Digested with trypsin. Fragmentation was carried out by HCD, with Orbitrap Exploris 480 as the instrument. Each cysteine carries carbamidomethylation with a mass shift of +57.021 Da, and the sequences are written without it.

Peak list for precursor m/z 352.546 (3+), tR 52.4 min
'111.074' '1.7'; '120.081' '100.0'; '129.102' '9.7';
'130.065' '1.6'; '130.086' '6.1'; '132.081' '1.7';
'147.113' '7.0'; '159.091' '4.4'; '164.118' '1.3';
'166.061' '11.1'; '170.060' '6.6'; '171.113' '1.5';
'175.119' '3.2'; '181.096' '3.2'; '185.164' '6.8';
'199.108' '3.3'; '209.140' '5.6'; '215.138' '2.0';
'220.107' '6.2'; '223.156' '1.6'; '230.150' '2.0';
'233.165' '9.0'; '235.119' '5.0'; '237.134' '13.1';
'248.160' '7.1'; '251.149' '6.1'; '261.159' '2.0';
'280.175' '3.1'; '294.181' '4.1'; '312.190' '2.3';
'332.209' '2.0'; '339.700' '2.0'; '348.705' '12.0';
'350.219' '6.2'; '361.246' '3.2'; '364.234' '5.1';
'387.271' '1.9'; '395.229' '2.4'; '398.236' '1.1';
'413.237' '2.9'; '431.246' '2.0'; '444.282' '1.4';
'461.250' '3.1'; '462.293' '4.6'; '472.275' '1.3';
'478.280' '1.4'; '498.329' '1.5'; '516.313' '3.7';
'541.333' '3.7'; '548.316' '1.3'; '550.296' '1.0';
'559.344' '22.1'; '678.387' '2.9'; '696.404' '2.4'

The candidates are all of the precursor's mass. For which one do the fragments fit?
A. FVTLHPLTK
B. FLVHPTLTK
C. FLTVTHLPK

B. How many b and y ions does each candidate match? 3 for A, 10 for B and 3 for C.

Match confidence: confident, 99%
Peaks accounted for:
- y1, 147.113
- y2, 248.160
- y3, 361.246
- y4, 462.293
- y5, 559.344
- y5++, 280.175
- y6, 696.404
- y6++, 348.705
- y7++, 398.236
- b2, 261.159
- y1-H2O, 129.102
- y1-NH3, 130.086
- y2-H2O, 230.150
- y4-H2O, 444.282
- y5-H2O, 541.333
- y6-H2O, 678.387
- y6-H2O++, 339.700
- a2, 233.165
- internal PT-CO, 171.113
- internal PT-H2O, 181.096
- internal PT, 199.108
- internal VH-CO, 209.140
- internal TL, 215.138
- internal HP, 235.119
- internal VH, 237.134
- internal PTL-H2O, 294.181
- internal PTL, 312.190
- internal LVH, 350.219
- internal PTLT, 413.237
- Imm-F, 120.081